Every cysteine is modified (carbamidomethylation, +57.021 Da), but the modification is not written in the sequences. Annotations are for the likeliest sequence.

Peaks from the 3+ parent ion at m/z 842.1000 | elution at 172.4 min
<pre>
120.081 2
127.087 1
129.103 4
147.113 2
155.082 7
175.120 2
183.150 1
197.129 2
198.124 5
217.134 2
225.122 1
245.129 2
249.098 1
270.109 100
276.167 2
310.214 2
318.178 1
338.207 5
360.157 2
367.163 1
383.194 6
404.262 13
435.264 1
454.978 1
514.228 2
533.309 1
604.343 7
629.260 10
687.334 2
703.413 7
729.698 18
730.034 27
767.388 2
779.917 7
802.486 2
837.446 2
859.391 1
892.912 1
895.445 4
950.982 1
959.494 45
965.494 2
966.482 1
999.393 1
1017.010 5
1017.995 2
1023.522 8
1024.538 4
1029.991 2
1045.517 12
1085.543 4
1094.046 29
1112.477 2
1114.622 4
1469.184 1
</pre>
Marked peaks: 147.113 [y1 +K], 404.262 [y3 +TR], 533.309 [y4 +E], 604.343 [y5 +A], 703.413 [y6 +V], 802.486 [y7 +V], 1114.622 [y10 +PSQ], 779.917 [y14(2+)], 837.446 [y15(2+) +D], 959.494 [y17(2+) +PF], 1017.010 [y18(2+) +D], 1045.517 [y19(2+) +G], 1094.046 [y20(2+) +P], 729.698 [y20(3+)], 225.122 [b2 +(-17.03)-QI], 338.207 [b3 +L], 435.264 [b4 +P], 129.103 [y1-H2O], 950.982 [y17-NH3(2+)], 1085.543 [y20-NH3(2+)], 687.334 [b7-NH3], 197.129 [a2], 310.214 [a3], 127.087 [int PG-CO], 155.082 [int PG], 217.134 [int PF-CO], 245.129 [int PF], 270.109 [int PGD], 360.157 [int DPF], 367.163 [int PGDP], 383.194 [int LPGD], 514.228 [int PGDPF], 629.260 [int PGDPFD], 120.081 [imm. F], 730.034 [y20(3+) M+1]
Shortlist: {"(-17.03)-QILPGDPFDNSSRPSQVVAETRK": "99%"}
PTMs: cyclisation to pyroglutamate on the N-terminus
Molecular formula: C109H174N32O37
Precursor error: +2.5 ppm
Explained intensity: 88%
From protein: Elongation factor 2 (EEF2, P13639)
Location: 818-840
Organism: Homo sapiens
Neutral mass: 2523.278 Da

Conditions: Organism: Homo sapiens. Sample details: strain: HEK293T; material: cells; method: Q Exactive, data-dependent MS/MS. Note that fragmentation was by HCD.